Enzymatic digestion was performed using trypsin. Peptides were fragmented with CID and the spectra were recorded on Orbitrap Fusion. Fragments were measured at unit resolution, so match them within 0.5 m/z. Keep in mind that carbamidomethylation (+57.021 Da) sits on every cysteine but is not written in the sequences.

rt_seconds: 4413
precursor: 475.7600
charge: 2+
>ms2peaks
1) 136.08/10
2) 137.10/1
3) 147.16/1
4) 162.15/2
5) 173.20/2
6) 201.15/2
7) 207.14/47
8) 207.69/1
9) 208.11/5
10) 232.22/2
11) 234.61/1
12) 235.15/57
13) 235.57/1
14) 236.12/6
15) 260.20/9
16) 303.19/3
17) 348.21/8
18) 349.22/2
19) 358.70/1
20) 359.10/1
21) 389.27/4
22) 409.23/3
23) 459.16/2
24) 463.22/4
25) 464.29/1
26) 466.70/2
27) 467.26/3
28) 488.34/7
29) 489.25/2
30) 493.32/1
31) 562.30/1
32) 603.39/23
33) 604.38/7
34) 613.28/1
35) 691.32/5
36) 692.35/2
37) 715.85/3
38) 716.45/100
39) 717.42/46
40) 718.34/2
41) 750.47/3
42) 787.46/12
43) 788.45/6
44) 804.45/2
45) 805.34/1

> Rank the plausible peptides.
YALDVELK
Certainty: firm, 99%
Not ruled out: none close

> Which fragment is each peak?
mz,ion
147.16,y1
207.14,a2
235.15,b2
260.20,y2
348.21,b3
389.27,y3
463.22,b4
464.29,b4 iso1
488.34,y4
489.25,y4 iso1
562.30,b5
603.39,y5
604.38,y5 iso1
691.32,b6
692.35,b6 iso1
716.45,y6
717.42,y6 iso1
787.46,y7
788.45,y7 iso1
804.45,b7
805.34,b7 iso1

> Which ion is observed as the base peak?
m/z: 716.45 | Ion: y6 | Description: the last 6 residues (LDVELK), charge 1+

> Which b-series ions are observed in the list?
b2, b3, b4, b5, b6 and b7.

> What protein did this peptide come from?
60S ribosomal protein L27 (AB1Y20_004269, A0AB34J9C9), residues 92 to 99.

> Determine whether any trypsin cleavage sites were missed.
No.